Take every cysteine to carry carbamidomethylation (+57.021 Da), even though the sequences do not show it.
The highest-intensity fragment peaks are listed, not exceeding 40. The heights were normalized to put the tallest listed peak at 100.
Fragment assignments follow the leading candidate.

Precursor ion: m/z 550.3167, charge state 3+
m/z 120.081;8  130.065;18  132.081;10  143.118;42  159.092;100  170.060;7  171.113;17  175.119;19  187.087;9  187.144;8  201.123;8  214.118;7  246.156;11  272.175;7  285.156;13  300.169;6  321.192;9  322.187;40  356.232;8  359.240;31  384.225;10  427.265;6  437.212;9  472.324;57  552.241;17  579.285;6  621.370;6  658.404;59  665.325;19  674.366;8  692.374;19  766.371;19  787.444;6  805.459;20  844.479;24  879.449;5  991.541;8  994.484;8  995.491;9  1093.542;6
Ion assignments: internal IG-CO (143.12); imm W (159.09); internal IG (171.11); y1 (175.12); internal SI (201.12); y2 (246.16); internal LW-CO (272.18); internal LW (300.17); y5-NH3++ (321.19); y3 (359.24); y4 (472.32); b6 (579.29); y5 (658.40); b7-H2O (674.37); b7 (692.37); b8-H2O (787.44); b8 (805.46); y6 (844.48); b9 (991.54)
Plausible peptides:
1. SPHSIGLLWWLLAR: 99%
Share of listed intensity explained: 65%; Backbone bonds with an ion: 8 of 13; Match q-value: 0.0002; Organism: Psylliodes chrysocephalus; Precursor neutral mass: 1647.928 Da

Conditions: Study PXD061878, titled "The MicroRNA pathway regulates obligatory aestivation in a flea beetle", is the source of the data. The sample was sourced from Psylliodes chrysocephalus. Sample conditions: material: whole body, adult females (pool of 4). The digesting enzyme was trypsin. For these measurements the instrument was Q Exactive and fragmentation was done by HCD.